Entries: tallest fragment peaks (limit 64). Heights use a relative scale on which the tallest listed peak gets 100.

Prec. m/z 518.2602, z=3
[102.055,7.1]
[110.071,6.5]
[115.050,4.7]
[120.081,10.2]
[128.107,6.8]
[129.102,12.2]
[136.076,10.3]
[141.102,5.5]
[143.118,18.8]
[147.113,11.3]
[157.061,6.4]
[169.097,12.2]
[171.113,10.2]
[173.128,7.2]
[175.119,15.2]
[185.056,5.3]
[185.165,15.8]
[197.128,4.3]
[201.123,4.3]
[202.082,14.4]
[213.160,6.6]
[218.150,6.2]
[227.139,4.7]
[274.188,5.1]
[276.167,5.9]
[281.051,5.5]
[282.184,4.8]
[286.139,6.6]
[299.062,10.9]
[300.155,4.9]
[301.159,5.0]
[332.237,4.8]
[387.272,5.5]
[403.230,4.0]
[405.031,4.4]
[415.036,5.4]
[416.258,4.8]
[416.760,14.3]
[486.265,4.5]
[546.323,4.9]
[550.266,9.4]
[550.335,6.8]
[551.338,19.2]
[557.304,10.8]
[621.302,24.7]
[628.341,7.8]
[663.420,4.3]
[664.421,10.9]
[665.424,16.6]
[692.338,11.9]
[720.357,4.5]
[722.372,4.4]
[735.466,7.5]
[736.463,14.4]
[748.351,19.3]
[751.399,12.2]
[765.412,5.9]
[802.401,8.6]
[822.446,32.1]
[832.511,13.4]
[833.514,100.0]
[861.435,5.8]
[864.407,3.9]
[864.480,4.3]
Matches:
#1 LPYSSAELAAM(ox)EVR 0.99
Theoretical neutral mass: 1551.7603 Da | Mass error: -1.0 ppm | Cleavages seen: 7 of 13 | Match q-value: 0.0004 | Order not fixed by the main ion series: L1-E7
What each peak is: 102.055 = immonium E, 136.076 = immonium Y, 175.119 = y1+, 274.188 = y2+, 403.230 = y3+, 486.265 = y4-CH4SO+, 550.266 = y4+, 557.304 = y5-CH4SO+, 621.302 = y5+, 628.341 = y6-CH4SO+, 692.338 = y6+, 720.357 = a7+, 748.351 = b7+, 861.435 = b8+

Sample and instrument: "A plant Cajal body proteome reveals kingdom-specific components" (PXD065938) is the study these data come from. The sample originates from Nicotiana benthamiana. Sample conditions: material: leaf nuclear fractions and isolated Cajal bodies; extract: fluorescence-activated sorted nuclei and particles, crosslink reversed; method: label-free, Orbitrap Exploris 480, top20 HCD; pooled peak list. The proteins were cleaved with trypsin. Charge deconvolution was applied to those fragments whose charge was readable.